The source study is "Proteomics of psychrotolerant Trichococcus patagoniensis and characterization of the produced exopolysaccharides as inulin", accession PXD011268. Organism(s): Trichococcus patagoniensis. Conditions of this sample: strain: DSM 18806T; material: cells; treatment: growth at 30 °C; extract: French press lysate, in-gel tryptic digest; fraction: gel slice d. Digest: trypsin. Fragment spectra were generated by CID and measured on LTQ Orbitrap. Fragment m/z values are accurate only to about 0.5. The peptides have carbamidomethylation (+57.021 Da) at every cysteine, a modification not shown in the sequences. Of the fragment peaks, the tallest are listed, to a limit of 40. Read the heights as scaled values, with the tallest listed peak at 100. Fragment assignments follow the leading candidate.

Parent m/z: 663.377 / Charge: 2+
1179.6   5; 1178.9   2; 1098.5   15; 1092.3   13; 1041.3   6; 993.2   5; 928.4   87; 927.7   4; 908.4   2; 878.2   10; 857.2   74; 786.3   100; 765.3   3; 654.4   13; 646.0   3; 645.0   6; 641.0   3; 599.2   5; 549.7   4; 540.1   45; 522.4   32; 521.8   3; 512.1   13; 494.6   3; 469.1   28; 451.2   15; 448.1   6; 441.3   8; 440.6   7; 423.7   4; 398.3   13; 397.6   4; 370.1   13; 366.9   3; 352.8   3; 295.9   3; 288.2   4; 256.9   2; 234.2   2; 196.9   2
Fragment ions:
* 234.2 = y2 +SK
* 448.1 = y4 +DV
* 786.3 = y7 +PQI
* 857.2 = y8 +A
* 928.4 = y9 +A
* 1041.3 = y10 +L
* 1098.5 = y11 +G
* 549.7 = y11 2+
* 599.2 = y12 2+ +V
* 398.3 = b5
* 469.1 = b6 +A
* 540.1 = b7 +A
* 765.3 = b9 +PQ
* 878.2 = b10 +I
* 993.2 = b11 +D
* 1092.3 = b12 +V
* 451.2 = b6-H2O
* 256.9 = a4
* 370.1 = a5
* 512.1 = y10-H2O 2+ or a7
* 654.4 = prec-H2O 2+
Best candidate: AGVGLAAPQIDVSK
P(correct): 99%
Elemental formula: C58H100N16O19; Bonds covered: 10 of 13; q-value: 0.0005; From protein: Peptide deformylase (def, A0A2T5IRD1); Taxon: Trichococcus patagoniensis; Observed mass: 1324.739 Da; Residues whose order the peaks leave open: A1-G2, P8-Q9, S13-K14